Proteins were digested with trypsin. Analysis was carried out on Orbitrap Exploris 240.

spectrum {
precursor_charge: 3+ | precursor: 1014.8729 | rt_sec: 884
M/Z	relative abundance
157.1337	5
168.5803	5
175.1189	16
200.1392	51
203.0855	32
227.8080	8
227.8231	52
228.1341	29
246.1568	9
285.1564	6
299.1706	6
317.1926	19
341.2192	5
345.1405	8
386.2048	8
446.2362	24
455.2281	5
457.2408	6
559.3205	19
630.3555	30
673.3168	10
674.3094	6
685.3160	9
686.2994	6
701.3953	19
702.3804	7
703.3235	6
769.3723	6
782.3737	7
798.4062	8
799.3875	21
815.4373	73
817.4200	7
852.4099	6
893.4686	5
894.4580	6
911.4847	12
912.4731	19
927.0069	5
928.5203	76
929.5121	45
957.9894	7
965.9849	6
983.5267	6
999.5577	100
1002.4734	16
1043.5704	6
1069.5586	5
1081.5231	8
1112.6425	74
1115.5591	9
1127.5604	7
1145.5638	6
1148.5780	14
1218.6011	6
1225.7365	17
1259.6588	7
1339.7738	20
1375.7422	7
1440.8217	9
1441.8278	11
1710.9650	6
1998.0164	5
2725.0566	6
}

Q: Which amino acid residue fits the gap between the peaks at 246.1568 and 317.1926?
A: With a residue mass of 71.0371, alanine (A) matches the gap of 71.0358.

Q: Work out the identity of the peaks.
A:
mz,ion
175.1189,y(1)
246.1568,y(2)
317.1926,y(3)
446.2362,y(4)
559.3205,y(5)
630.3555,y(6)
701.3953,y(7)
815.4373,y(8)
928.5203,y(9)
999.5577,y(10)
1112.6425,y(11)
1225.7365,y(12)
1339.7738,y(13)
1440.8217,y(14)
228.1341,b(2)
285.1564,b(3)
386.2048,b(4)
703.3235,b(7)
1145.5638,b(11)
455.2281,b(5)-H2O
685.3160,b(7)-H2O
686.2994,b(7)-NH3
798.4062,b(8)-H2O
799.3875,b(8)-NH3
911.4847,b(9)-H2O
912.4731,b(9)-NH3
1127.5604,b(11)-H2O
200.1392,a(2)
299.1706,int(ALN)
341.2192,int(NLL)
345.1405,int(TDQ)
457.2408,int(QTNL)
1441.8278,y(14) isotope

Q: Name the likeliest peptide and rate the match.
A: NIGTSTELISEITDQTNLLALNAAIEAAR 0.99

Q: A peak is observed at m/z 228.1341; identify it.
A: m/z 228.1341 is b(2): the first 2 residues (NI), charge 1+.

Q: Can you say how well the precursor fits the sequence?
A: The computed m/z is 1014.8700; the error is therefore +2.9 ppm.